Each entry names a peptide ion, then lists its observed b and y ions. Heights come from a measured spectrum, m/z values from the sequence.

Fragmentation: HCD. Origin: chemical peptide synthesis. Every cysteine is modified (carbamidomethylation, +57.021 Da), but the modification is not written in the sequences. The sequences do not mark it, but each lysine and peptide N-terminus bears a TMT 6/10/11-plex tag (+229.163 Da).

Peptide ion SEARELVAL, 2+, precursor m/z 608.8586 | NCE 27
132.102|8 "y1"
203.139|30 "y2"
302.207|5 "y3"
317.202|9 "b1"
337.195|14 "b4++"
401.716|22 "b5++"
446.245|46 "b2"
507.793|75 "b7++"
517.282|3 "b3"
543.311|100 "b8++"
544.334|12 "y5"
771.472|32 "y7"
900.515|8 "y8"
1014.578|9 "b7"

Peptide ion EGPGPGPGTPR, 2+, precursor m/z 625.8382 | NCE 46
175.119|32 "y1"
264.150|1 "y5++"
272.172|44 "y2"
341.188|3 "y7++"
359.213|68 "b1"
373.219|5 "y3"
416.234|49 "b2"
430.241|3 "y4"
513.287|14 "b3"
527.294|17 "y5"
570.308|100 "b4"
584.315|8 "y6"
667.361|6 "b5"
681.368|15 "y7"
724.383|80 "b6"
738.389|15 "y8"
821.435|3 "b7"
835.442|18 "y9"
878.457|13 "b8"
892.464|55 "y10"
979.505|3 "b9"

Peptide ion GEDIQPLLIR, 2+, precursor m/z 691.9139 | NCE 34
175.119|58 "y1"
287.192|6 "b1"
288.203|6 "y2"
401.287|5 "y3"
416.234|13 "b2"
514.371|1 "y4"
531.261|100 "b3"
548.822|2 "y9++"
611.424|20 "y5"
644.345|21 "b4"
739.482|7 "y6"
772.404|69 "b5"
852.567|58 "y7"
869.457|2 "b6"
967.594|8 "y8"
982.541|14 "b7"
1095.625|12 "b8"
1096.636|9 "y9"
1208.709|8 "b9"

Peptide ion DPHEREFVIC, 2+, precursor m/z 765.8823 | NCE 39
179.048|28 "y1"
292.133|7 "y2"
345.197|100 "b1"
432.730|6 "b5++"
442.250|3 "b2"
497.251|9 "b6++"
570.785|12 "b7++"
579.309|6 "b3"
620.320|7 "b8++"
676.862|2 "b9++"
708.351|3 "b4"
823.413|4 "y6"
952.456|1 "y7"
1140.564|1 "b7"
1186.567|25 "y9"

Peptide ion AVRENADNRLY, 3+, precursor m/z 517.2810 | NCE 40
182.081|18 "y1"
278.692|12 "b3++"
295.165|6 "y2"
301.207|25 "b1"
343.213|6 "b4++"
400.235|7 "b5++"
400.276|25 "b2"
435.753|9 "b6++"
451.266|4 "y3"
493.267|100 "b7++"
550.288|25 "b8++"
565.309|64 "y4"
575.784|1 "y9++"
625.318|3 "y10++"
680.336|10 "y5"
751.373|7 "y6"
865.416|6 "y7"
994.459|4 "y8"
1099.569|2 "b8"

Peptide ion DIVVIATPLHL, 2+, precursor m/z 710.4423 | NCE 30
269.161|100 "y2"
345.197|15 "b1"
458.281|8 "b2"
479.298|49 "y4"
557.350|26 "b3"
580.345|8 "y5"
644.895|59 "b10++"
656.418|43 "b4"
769.502|29 "b5"
840.539|38 "b6"
941.587|68 "b7"
1151.724|38 "b9"

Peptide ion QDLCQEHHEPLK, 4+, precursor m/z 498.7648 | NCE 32
245.184|2 "y2++"
293.710|41 "y3++"
330.529|1 "y6+++"
358.229|11 "b1"
376.276|77 "y1"
426.535|3 "b8+++"
426.761|10 "y5++"
469.549|11 "b9+++"
473.256|100 "b2"
489.360|31 "y2"
495.290|14 "y6++"
501.900|36 "b10+++"
507.268|3 "y10+++"
539.594|2 "b11+++"
559.811|7 "y7++"
570.769|14 "b7++"
586.340|34 "b3"
586.413|57 "y3"
623.841|15 "y8++"
639.298|25 "b8++"
703.820|56 "b9++"
715.455|13 "y4"
746.370|11 "b4"
752.346|3 "b10++"
817.912|2 "y11++"
852.514|7 "y5"
874.429|3 "b5"
1003.472|8 "b6"
1140.531|9 "b7"

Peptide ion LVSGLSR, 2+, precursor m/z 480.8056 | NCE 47
175.119|100 "y1"
260.148|3 "y5++"
262.151|11 "y2"
343.254|57 "b1"
375.235|3 "y3"
432.257|8 "y4"
442.323|29 "b2"
519.289|13 "y5"
529.355|27 "b3"
586.376|60 "b4"
618.357|15 "y6"
699.460|7 "b5"

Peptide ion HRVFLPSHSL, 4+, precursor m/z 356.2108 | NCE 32
110.071|40 "imm H"
132.102|3 "y1"
175.115|4 "b2+++"
184.118|1 "b1++"
208.138|2 "b3+++"
219.134|2 "y2"
257.161|2 "b4+++"
262.169|95 "b2++"
270.642|7 "y5++"
311.703|47 "b3++"
356.193|15 "y3"
367.229|3 "b1"
385.237|100 "b4++"
441.779|12 "b5++"
443.225|13 "y4"
490.306|1 "b6++"
533.822|3 "b7++"
540.278|21 "y5"
622.399|2 "b3"
769.467|3 "b4"

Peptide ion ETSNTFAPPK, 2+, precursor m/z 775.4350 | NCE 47
359.213|71 "b1"
376.276|100 "y1"
460.260|32 "b2"
473.328|84 "y2"
547.292|23 "b3"
570.381|40 "y3"
641.418|6 "y4"
661.335|49 "b4"
762.383|34 "b5"
909.452|10 "b6"
980.489|3 "b7"

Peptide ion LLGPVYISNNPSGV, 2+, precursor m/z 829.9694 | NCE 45
118.086|9 "y1"
175.108|8 "y2"
262.140|15 "y3"
343.254|100 "b1"
359.193|29 "y4"
456.338|66 "b2"
513.360|93 "b3"
610.413|13 "b4"
709.481|91 "b5"
872.544|41 "b6"
985.628|5 "b7"
1072.660|2 "b8"
1186.703|2 "b9"

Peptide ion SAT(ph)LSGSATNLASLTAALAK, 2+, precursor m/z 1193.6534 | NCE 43
317.202|83 "b1"
376.276|100 "y1"
388.239|39 "b2"
447.313|73 "y2"
560.397|44 "y3"
631.434|39 "y4"
702.471|19 "y5"
803.519|30 "y6"
1074.672|16 "y9"

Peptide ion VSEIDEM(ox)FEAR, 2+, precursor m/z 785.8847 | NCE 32
175.119|56 "y1"
246.156|48 "y2"
329.239|59 "b1"
375.199|6 "y3"
416.271|15 "b2"
522.267|11 "y4"
545.313|37 "b3"
658.397|24 "b4"
669.302|7 "y5"
773.424|100 "b5"
798.345|21 "y6"
902.467|47 "b6"
913.372|4 "y7"
1026.456|6 "y8"
1049.502|13 "b7"
1155.499|3 "y9"
1196.571|4 "b8"
1242.531|15 "y10"
1325.613|6 "b9"
1396.650|7 "b10"

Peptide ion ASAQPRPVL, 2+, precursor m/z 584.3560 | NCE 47
132.102|9 "y1"
231.170|15 "y2"
301.207|25 "b1"
328.223|33 "y3"
388.239|44 "b2"
420.748|15 "b6++"
459.276|79 "b3"
469.274|5 "b7++"
581.377|16 "y5"
587.335|100 "b4"
684.388|9 "b5"
780.473|6 "y7"
867.505|11 "y8"